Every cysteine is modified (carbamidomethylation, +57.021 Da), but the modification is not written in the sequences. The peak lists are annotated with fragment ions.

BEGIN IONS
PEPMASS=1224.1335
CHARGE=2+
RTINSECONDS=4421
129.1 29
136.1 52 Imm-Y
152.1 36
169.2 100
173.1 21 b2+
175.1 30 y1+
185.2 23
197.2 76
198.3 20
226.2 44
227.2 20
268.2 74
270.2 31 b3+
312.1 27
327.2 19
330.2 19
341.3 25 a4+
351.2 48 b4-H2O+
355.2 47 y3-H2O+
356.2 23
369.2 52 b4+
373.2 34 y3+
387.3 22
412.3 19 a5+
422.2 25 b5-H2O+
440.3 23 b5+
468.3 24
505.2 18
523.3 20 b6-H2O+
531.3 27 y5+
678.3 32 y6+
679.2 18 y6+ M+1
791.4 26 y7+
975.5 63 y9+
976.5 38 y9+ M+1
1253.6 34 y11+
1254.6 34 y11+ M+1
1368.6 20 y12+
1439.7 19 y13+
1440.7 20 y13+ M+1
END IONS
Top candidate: TAPVATPQELADYDAIIFGTPTR
Chance of being right: 99%
Other candidates: n/a
Molecular formula: C110H171N27O36
Mass error: +5.9 ppm
Backbone bonds with an ion: 13 of 22
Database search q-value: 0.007
Protein: NAD(P)H dehydrogenase (quinone) (wrbA, P0A8G6)
Termini: one end was not made by the enzyme
Residues the ladder does not order: T1-A2, T6-L10, Y13-D14, A15-I16, G19-T20, P21-T22

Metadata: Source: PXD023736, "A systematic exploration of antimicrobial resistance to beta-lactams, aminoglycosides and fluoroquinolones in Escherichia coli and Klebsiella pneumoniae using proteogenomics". Material from Escherichia coli was analysed. Clinical Escherichia coli and Klebsiella pneumoniae isolates were profiled by whole genome sequencing, broth microdilution susceptibility testing and shotgun proteomics to see which antimicrobial resistance proteins can be detected by LC-MS/MS and explain resistance to beta-lactams, aminoglycosides and fluoroquinolones. Protein abundances, including porins, were compared between resistant and susceptible isolates. Experimental condition: material: cell pellet; medium: Mueller-Hinton II broth; time: overnight culture. enzyme=trypsin. Measured on Orbitrap Fusion Lumos (HCD). Fragment masses are of low resolution, good to about 0.5 m/z.